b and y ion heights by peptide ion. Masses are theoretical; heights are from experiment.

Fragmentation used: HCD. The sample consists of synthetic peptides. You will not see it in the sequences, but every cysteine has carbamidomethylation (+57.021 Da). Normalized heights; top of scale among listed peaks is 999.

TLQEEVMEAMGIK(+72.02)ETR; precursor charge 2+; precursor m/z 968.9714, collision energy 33
- 175.119,498 = y1+
- 215.139,132 = b2+
- 276.167,196 = y2+
- 343.198,136 = b3+
- 405.209,241 = y3+
- 472.240,754 = b4+
- 601.283,135 = b5+
- 605.325,322 = y4+
- 718.409,122 = y5+
- 775.431,599 = y6+
- 906.471,540 = y7+
- 977.508,592 = y8+
- 1106.551,598 = y9+
- 1237.592,999 = y10+
- 1336.660,494 = y11+
- 1465.703,271 = y12+
- 1594.745,291 = y13+

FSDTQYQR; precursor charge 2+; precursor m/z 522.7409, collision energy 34
- 175.119,338 = y1+
- 235.108,187 = b2+
- 303.178,223 = y2+
- 350.135,57 = b3+
- 449.207,78 = y7++
- 451.182,26 = b4+
- 466.241,299 = y3+
- 594.299,253 = y4+
- 695.347,701 = y5+
- 810.374,905 = y6+
- 897.406,999 = y7+

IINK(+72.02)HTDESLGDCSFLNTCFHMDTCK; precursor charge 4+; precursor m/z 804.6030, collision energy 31
- 147.113,875 = y1+
- 227.175,537 = b2+
- 307.143,21 = y2+
- 341.218,254 = b3+
- 447.738,48 = b7++
- 512.259,547 = b8++
- 519.240,63 = b13+++
- 541.334,19 = b4+
- 555.775,418 = b9++
- 657.257,183 = y10++
- 664.928,141 = y16+++
- 678.393,427 = b5+
- 698.341,108 = b12++
- 779.441,246 = b6+
- 894.468,561 = b7+
- 895.407,45 = b15++
- 910.865,31 = y14++
- 970.423,121 = b24+++
- 996.889,69 = y16++
- 1008.970,215 = b17++
- 1023.511,426 = b8+
- 1110.543,999 = b9+
- 1223.627,167 = b10+
- 1280.648,80 = b11+
- 1313.507,296 = y10+
- 1395.675,125 = b12+
- 1495.115,49 = y24++

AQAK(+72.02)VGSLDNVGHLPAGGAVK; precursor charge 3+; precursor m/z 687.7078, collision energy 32
- 147.113,217 = y1+
- 159.113,3 = y3++
- 200.103,999 = b2+
- 216.134,14 = y5++
- 246.181,183 = y2+
- 271.140,358 = b3+
- 317.218,23 = y3+
- 374.240,26 = y4+
- 425.251,45 = y9++
- 431.261,66 = y5+
- 453.761,67 = y10++
- 471.256,215 = b4+
- 502.298,4 = y6+
- 503.296,54 = y11++
- 560.317,125 = y12++
- 570.325,105 = b5+
- 599.351,600 = y7+
- 617.831,135 = y13++
- 712.435,228 = y8+
- 714.378,14 = b7+
- 717.889,42 = y15++
- 746.399,844 = y16++
- 795.934,341 = y17++
- 815.931,10 = b16++
- 827.462,19 = b8+
- 844.442,6 = b17++
- 849.494,48 = y9+
- 895.992,177 = y18++
- 906.516,429 = y10+
- 931.510,290 = y19++
- 942.489,10 = b9+
- 1005.584,19 = y11+
- 1119.627,66 = y12+
- 1155.600,10 = b11+
- 1234.654,34 = y13+
- 1347.738,6 = y14+
- 1434.770,14 = y15+
- 1462.765,15 = b14+
- 1491.791,51 = y16+
- 1590.860,30 = y17+

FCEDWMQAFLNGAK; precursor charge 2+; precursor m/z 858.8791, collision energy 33
- 147.113,432 = y1+
- 218.150,195 = y2+
- 275.171,425 = y3+
- 308.106,998 = b2+
- 389.214,751 = y4+
- 437.149,271 = b3+
- 502.298,566 = y5+
- 552.176,285 = b4+
- 649.367,999 = y6+
- 720.404,783 = y7+
- 738.255,65 = b5+
- 848.462,639 = y8+
- 869.296,53 = b6+
- 979.503,921 = y9+
- 1165.582,472 = y10+
- 1280.609,421 = y11+
- 1409.652,322 = y12+

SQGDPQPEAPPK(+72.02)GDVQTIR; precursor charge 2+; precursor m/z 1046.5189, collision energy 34
- 175.119,229 = y1+
- 216.098,189 = b2+
- 388.146,218 = b4+
- 591.828,234 = y10++
- 613.258,148 = b6+
- 616.378,135 = y5+
- 1182.648,999 = y10+
- 1253.685,206 = y11+
- 1479.780,625 = y13+

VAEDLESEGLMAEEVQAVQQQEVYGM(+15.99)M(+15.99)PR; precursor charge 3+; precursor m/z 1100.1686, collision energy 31
- 171.113,374 = b2+
- 175.119,121 = y1+
- 272.172,614 = y2+
- 300.155,103 = b3+
- 415.182,188 = b4+
- 419.207,580 = y3+
- 443.202,26 = y7++
- 528.266,262 = b5+
- 566.242,117 = y4+
- 623.264,999 = y5+
- 635.781,40 = y10++
- 657.309,402 = b6+
- 744.341,102 = b7+
- 749.345,63 = y12++
- 784.863,66 = y13++
- 786.327,712 = y6+
- 873.384,303 = b8+
- 885.396,386 = y7+
- 898.427,15 = y15++
- 930.405,139 = b9+
- 1014.438,849 = y8+
- 1027.469,172 = y17++
- 1043.489,145 = b10+
- 1142.497,242 = y9+
- 1174.530,185 = b11+
- 1245.567,48 = b12+
- 1270.555,292 = y10+
- 1374.609,151 = b13+
- 1398.614,417 = y11+
- 1503.652,63 = b14+
- 1568.720,52 = y13+
- 1696.778,10 = y14+
- 1900.884,21 = b18+
- 1924.889,37 = y16+

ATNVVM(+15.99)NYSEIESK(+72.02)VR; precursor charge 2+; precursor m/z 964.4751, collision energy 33
- 173.092,98 = b2+
- 175.119,328 = y1+
- 274.187,95 = y2+
- 287.135,632 = b3+
- 386.203,606 = b4+
- 474.303,64 = y3+
- 485.272,84 = b5+
- 510.272,97 = y8++
- 561.336,385 = y4+
- 690.378,301 = y5+
- 746.350,256 = b7+
- 803.462,320 = y6+
- 909.413,33 = b8+
- 932.505,261 = y7+
- 1019.537,999 = y8+
- 1182.600,472 = y9+
- 1296.643,604 = y10+
- 1443.678,316 = y11+
- 1454.647,44 = b13+
- 1542.747,208 = y12+

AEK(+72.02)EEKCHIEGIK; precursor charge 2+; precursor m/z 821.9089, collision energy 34
- 147.113,69 = y1+
- 201.087,103 = b2+
- 401.203,999 = b3+
- 530.246,593 = b4+
- 659.288,355 = b5+
- 786.390,46 = y12++

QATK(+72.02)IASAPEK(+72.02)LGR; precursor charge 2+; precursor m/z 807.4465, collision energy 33
- 175.119,430 = y1+
- 200.103,74 = b2+
- 232.140,89 = y2+
- 301.151,85 = b3+
- 345.224,41 = y3+
- 501.267,71 = b4+
- 545.341,64 = y4+
- 743.417,545 = y13++
- 771.436,479 = y6+
- 842.473,193 = y7+
- 929.505,442 = y8+
- 1000.542,999 = y9+
- 1113.626,525 = y10+
- 1313.742,120 = y11+
- 1414.790,150 = y12+
- 1485.827,37 = y13+

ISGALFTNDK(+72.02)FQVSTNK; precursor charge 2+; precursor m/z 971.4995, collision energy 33
- 147.113,144 = y1+
- 201.123,133 = b2+
- 258.145,345 = b3+
- 261.156,300 = y2+
- 329.182,999 = b4+
- 362.203,257 = y3+
- 442.266,120 = b5+
- 449.235,863 = y4+
- 548.304,392 = y5+
- 560.288,28 = b10++
- 589.334,53 = b6+
- 676.362,284 = y6+
- 823.431,352 = y7+
- 919.452,35 = b9+
- 1023.547,245 = y8+
- 1138.574,224 = y9+
- 1252.617,310 = y10+
- 1266.636,27 = b11+
- 1353.664,573 = y11+
- 1500.733,424 = y12+
- 1613.817,94 = y13+

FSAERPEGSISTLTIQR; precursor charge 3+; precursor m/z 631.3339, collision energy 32
- 175.119,699 = y1+
- 235.108,432 = b2+
- 296.148,25 = b5++
- 303.178,174 = y2+
- 306.145,99 = b3+
- 315.700,8 = y5++
- 366.224,40 = y6++
- 416.262,312 = y3+
- 437.706,41 = b8++
- 481.222,110 = b9++
- 517.309,999 = y4+
- 537.764,32 = b10++
- 581.280,218 = b11++
- 591.289,104 = b5+
- 630.393,567 = y5+
- 651.357,48 = y12++
- 729.407,41 = y13++
- 731.441,485 = y6+
- 793.928,81 = y14++
- 818.473,954 = y7+
- 829.447,663 = y15++
- 872.963,556 = y16++
- 874.405,296 = b8+
- 931.557,41 = y8+
- 961.437,563 = b9+
- 1074.521,158 = b10+
- 1161.553,84 = b11+
- 1262.601,44 = b12+
- 1301.706,30 = y12+